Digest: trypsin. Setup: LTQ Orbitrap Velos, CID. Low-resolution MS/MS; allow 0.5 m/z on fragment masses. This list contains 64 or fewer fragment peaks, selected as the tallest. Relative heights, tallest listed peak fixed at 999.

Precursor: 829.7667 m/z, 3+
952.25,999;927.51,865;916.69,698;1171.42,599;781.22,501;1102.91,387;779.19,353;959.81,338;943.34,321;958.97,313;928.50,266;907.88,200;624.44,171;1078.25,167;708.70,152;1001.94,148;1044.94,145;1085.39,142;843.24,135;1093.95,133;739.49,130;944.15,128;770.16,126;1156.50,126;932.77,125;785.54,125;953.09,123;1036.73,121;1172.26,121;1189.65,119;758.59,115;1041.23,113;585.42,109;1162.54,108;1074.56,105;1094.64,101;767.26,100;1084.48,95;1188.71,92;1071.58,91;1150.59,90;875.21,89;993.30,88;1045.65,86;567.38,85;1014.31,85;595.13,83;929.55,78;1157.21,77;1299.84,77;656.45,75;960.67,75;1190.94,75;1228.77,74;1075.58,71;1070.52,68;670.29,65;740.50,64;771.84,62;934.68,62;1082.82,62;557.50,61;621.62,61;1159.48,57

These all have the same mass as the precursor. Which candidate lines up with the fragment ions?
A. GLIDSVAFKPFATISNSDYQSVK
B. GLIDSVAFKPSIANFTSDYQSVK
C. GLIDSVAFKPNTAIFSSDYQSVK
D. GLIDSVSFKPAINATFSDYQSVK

GLIDSVAFKPSIANFTSDYQSVK, labeled B.

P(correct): 99%
Ion assignments: 557.50 [a6] | 567.38 [b6-H2O] | 585.42 [b6] | 595.13 [y10(2+)] | 624.44 [y5] | 656.45 [b7] | 739.49 [y6] | 740.50 [y6+i] | 779.19 [y14(2+)] | 781.22 [b15(2+)] | 785.54 [b8-H2O] | 843.24 [y15(2+)] | 875.21 [b17(2+)] | 916.69 [y16(2+)] | 927.51 [y8] | 928.50 [y8+i] | 932.77 [b18(2+)] | 952.25 [y17(2+)] | 1001.94 [y18(2+)] | 1014.31 [b19(2+)] | 1074.56 [y9] | 1075.58 [y9+i] | 1078.25 [b20(2+)] | 1102.91 [y20(2+)] | 1159.48 [y21(2+)] | 1171.42 [b22(2+)] | 1188.71 [y10] | 1228.77 [b12] | 1299.84 [b13]